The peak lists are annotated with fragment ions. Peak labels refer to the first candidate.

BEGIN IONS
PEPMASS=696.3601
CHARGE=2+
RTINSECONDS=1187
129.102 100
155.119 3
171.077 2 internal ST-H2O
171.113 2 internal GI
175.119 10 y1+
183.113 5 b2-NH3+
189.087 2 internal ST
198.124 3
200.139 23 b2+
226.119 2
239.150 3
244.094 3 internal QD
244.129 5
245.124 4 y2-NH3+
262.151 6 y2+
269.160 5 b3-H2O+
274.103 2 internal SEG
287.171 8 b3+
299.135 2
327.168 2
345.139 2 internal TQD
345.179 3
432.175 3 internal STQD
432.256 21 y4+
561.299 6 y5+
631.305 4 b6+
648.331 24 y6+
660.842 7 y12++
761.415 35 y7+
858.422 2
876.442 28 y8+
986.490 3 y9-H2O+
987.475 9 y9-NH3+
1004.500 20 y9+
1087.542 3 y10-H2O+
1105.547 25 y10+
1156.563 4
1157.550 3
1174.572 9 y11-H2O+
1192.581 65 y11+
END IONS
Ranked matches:
#1 AKSTQDLSEGISR, probability 0.99
Molecular formula: C56H98N18O23; Calculated monoisotopic mass: 1390.7052 Da; Precursor mass error: +0.3 ppm; Neutral mass: 1390.706 Da; Order not shown by the fragments: G10-I11

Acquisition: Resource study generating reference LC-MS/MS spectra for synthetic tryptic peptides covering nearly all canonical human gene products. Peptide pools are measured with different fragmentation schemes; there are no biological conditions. Recorded for this sample: run type: standard. Tandem mass spectra were obtained by HCD. Sample: chemically synthesised peptides.